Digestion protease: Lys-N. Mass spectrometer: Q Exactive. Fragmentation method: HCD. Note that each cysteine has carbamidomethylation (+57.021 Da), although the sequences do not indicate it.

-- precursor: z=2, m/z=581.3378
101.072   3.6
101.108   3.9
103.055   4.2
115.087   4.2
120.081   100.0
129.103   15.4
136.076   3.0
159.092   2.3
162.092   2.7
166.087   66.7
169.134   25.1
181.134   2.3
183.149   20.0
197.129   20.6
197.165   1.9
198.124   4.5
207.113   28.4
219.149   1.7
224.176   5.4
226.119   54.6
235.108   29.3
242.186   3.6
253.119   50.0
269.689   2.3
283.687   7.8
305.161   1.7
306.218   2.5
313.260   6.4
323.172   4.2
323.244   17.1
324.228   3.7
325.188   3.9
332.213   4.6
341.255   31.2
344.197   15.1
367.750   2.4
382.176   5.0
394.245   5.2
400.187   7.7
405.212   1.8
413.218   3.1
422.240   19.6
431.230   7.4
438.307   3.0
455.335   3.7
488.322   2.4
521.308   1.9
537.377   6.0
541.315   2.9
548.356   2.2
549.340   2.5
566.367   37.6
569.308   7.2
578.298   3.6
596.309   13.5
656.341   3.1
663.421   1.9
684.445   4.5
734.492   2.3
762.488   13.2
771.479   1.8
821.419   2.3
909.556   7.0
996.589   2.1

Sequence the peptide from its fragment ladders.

The precursor sits at m/z 581.3378 with charge 2+, so the neutral mass is 1160.661 Da.

Here is the y series, read from the C-terminus and starting from water plus a proton (19.018):
y1 166.087: +147.069 = F
y2 253.119: +87.032 = S
y3 400.187: +147.068 = F
y5 596.309: +196.122 = a mass that would fit P + V
y7 821.419: +225.110 = a mass that would fit P + Q
The whole peptide (MH+) lies 340.25 above the last y ion, matching an unassigned stretch

The b ions, taken from the N-terminus, build up from a proton (1.007):
b2 242.186: +241.179 = a mass that would fit K + L/I
b3 341.255: +99.069 = V
b4 438.307: +97.052 = P
b5 566.367: +128.060 = Q
b6 663.421: +97.054 = P
b7 762.488: +99.067 = V
b8 909.556: +147.068 = F
b9 996.589: +87.033 = S
From the final b ion to the full peptide (MH+, water subtracted): 147.07 = F

These singly charged ions give only part of the sequence: (241.179 Da)VPQPVFSF.

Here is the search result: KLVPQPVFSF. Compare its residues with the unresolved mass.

241.179 Da is KL, whose residues add up to 241.179.
Its calculated mass is 1160.659 Da, and the precursor gives 1160.661.

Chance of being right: 0.99
Explained peaks: 120.081 = imm. F, 166.087 = y(1), 226.119 = internal PQ, 253.119 = y(2), 566.367 = b(5), 341.255 = b(3), 235.108 = y(2)-H2O, 169.134 = internal VP-CO, 197.129 = internal VP, 422.240 = internal VPQP, 323.244 = b(3)-H2O, 344.197 = internal PVF, 596.309 = y(5), 762.488 = b(7), 283.687 = b(5) 2+, 400.187 = y(3), 431.230 = internal PVFS, 569.308 = internal PQPVF, 909.556 = b(8), 313.260 = a(3), 224.176 = b(2)-H2O, 382.176 = y(3)-H2O, 332.213 = b(6) 2+, 198.124 = internal PQ-CO, 323.172 = internal PQP, 101.108 = a(1), 325.188 = internal VPQ, 324.228 = b(3)-NH3, 578.298 = y(5)-H2O, 101.072 = imm. Q, 242.186 = b(2), 656.341 = internal PQPVFS, 438.307 = b(4), 549.340 = b(5)-NH3, 734.492 = a(7), 821.419 = y(7), 548.356 = b(5)-H2O, 996.589 = b(9), 663.421 = b(6)